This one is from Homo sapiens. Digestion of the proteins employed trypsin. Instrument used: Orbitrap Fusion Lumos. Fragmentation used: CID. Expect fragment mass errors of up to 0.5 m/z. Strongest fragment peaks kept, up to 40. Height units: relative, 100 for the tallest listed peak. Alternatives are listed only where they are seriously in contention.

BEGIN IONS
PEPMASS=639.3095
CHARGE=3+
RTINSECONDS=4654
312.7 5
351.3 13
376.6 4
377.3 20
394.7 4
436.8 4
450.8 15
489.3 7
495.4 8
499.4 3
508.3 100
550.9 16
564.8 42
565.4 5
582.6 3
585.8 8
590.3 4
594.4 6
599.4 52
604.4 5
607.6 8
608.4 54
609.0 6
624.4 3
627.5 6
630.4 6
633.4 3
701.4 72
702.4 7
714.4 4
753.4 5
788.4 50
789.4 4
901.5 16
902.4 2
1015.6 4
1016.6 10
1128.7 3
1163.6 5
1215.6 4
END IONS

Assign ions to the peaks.
312.7: b3++, 351.3: y5++, 377.3: b4++, 394.7: y6++, 450.8: b5++, 489.3: y3, 495.4: b2, 499.4: b6-H2O++, 508.3: b6++, 564.8: b7++, 582.6: y9++, 599.4: b8-H2O++, 604.4: y4, 608.4: b8++, 624.4: b3, 633.4: parent-H2O+++, 701.4: y5, 714.4: b10++, 753.4: b4, 788.4: y6, 789.4: y6 isotope, 901.5: y7, 902.4: y7 isotope, 1015.6: b6, 1016.6: y8, 1128.7: b7, 1163.6: y9, 1215.6: b8

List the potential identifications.
[+229.1629]-QHEEFDLSPDQWR, probability 0.99

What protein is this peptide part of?
Telomerase-binding protein EST1A (SMG6, Q86US8), residues 824 to 836.